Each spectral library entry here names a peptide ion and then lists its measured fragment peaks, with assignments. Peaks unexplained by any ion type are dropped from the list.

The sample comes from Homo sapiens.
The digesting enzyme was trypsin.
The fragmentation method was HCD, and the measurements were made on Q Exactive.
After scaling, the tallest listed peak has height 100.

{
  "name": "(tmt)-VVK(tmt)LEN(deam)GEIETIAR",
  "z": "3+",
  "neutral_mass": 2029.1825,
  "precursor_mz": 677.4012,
  "x": [158.092,175.119,187.144,215.139,229.129,230.170,243.134,246.156,301.244,329.239,342.213,359.241,393.286,428.308,429.199,449.828,460.288,514.350,562.859,571.863,589.328,600.373,664.894,671.397,702.415,715.419,721.437,785.958,801.950,827.476,827.980,831.459,836.484,851.483,888.479,985.496,1003.506,1114.543,1132.544,1245.633],
  "y": [9,49,2,6,9,93,5,5,21,33,2,2,13,16,2,11,21,22,2,85,3,8,39,5,18,2,14,21,7,9,11,2,7,13,100,6,27,2,12,10],
  "annotation": ["y1-NH3","y1","internal TI-CO","internal TI","y2-NH3","whole tag","internal LE","y2","a1","b1","y3-NH3","y3","b3 2+","b2","internal GEIE","b4 2+","y4","b5 2+","b6-H2O 2+","b6 2+","y5","b7 2+","b8 2+","p-H2O 3+","y6","internal K(tmt)LEN(deam)","b9 2+","b10 2+","y12 2+","b11-H2O 2+","b11-H2O 2+ 13C","y7","b11 2+","y13 2+","y8","y9-H2O","y9","y10-H2O","y10","y11"]
}
Est. probability: 99%

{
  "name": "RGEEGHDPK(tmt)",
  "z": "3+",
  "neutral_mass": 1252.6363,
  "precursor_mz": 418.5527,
  "x": [167.092,195.087,197.104,214.130,230.170,237.168,253.093,315.178,326.146,333.651,343.172,376.276,382.159,391.165,444.221,455.188,472.215,473.328,501.241,511.226,512.209,529.237,588.353,638.301,666.297,781.320],
  "y": [5,1,2,3,21,10,7,5,4,15,9,36,2,10,8,4,18,100,21,3,5,79,2,5,3,5],
  "annotation": ["internal GH-CO","internal GH","b2-NH3","b2","whole tag","y2 2+","internal HD","a3","b3-NH3","b6 2+","b3","y1","b7-H2O 2+","b7 2+","a4","b4-NH3","b4","y2","a5","b5-H2O","b5-NH3","b5","y3","a6","b6","b7"]
}
Est. probability: 99%

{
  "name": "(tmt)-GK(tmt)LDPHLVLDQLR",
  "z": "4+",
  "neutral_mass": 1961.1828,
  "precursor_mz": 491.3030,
  "x": [158.092,175.119,185.165,207.124,213.160,223.155,230.170,235.119,244.093,251.150,271.177,322.728,348.203,357.176,379.268,416.261,427.778,436.783,485.310,497.295,531.288,553.839,644.372,743.440,856.524,993.581],
  "y": [2,8,3,8,2,5,10,29,2,6,2,3,3,3,3,15,2,100,13,6,4,6,12,23,23,2],
  "annotation": ["y1-NH3","y1","internal LV-CO","internal PH-CO","internal LV","internal HL-CO","whole tag","internal PH","internal DQ","internal HL","y2-NH3","b2 2+","internal PHL","internal LDQ","b3 2+","y3","b4-H2O 2+","b4 2+","b5 2+","y8 2+","y4","b6 2+","y5","y6","y7","y8"]
}
Est. probability: 99%

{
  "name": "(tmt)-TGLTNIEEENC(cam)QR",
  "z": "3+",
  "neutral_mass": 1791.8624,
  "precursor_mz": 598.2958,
  "x": [133.043,158.092,175.119,197.128,198.087,215.139,216.098,230.170,231.097,241.082,259.092,286.151,303.177,331.217,388.239,446.182,463.208,473.329,501.323,560.224,574.375,577.251,584.361,602.371,688.281,688.418,689.266,698.399,706.293,716.414,801.504,817.322,818.314,829.498,835.336,946.366,947.357,964.379,1077.461],
  "y": [2,9,24,2,7,6,3,67,2,9,7,11,7,7,33,3,17,16,55,7,6,24,21,31,6,12,6,6,18,100,2,9,6,6,41,12,6,34,7],
  "annotation": ["imm. C(cam)","y1-NH3","y1","internal LT-H2O","internal TN-H2O","internal LT","internal TN","whole tag","internal EE-CO","internal EE-H2O","internal EE","y2-NH3","y2","b1","b2","y3-NH3","y3","a3","b3","y4-NH3","a4","y4","b4-H2O","b4","y5-H2O","a5","y5-NH3","b5-H2O","y5","b5","a6","y6-H2O","y6-NH3","b6","y6","y7-H2O","y7-NH3","y7","y8"]
}
Est. probability: 99%

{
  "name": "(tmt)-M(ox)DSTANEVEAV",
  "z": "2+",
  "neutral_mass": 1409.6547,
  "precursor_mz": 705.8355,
  "x": [189.123,230.170,315.130,343.161,377.206,428.234,492.232,515.266,561.250,579.264,616.312,652.321,662.301,680.312,687.350,723.355,733.341,751.350,801.394,865.392,930.436,966.439,994.434,1029.506,1093.505],
  "y": [21,81,4,4,4,18,20,9,3,19,19,4,24,63,27,8,14,83,46,72,82,13,100,13,4],
  "annotation": ["y2","whole tag","internal ANE","internal NEV","b1","b2-CH4SO","b2","b3-CH4SO","b3-H2O","b3","b4-CH4SO","a4","b4-H2O","b4","b5-CH4SO","a5","b5-H2O","b5","b6-CH4SO","b6","b7-CH4SO","a7","b7","b8-CH4SO","b8"]
}
Est. probability: 99%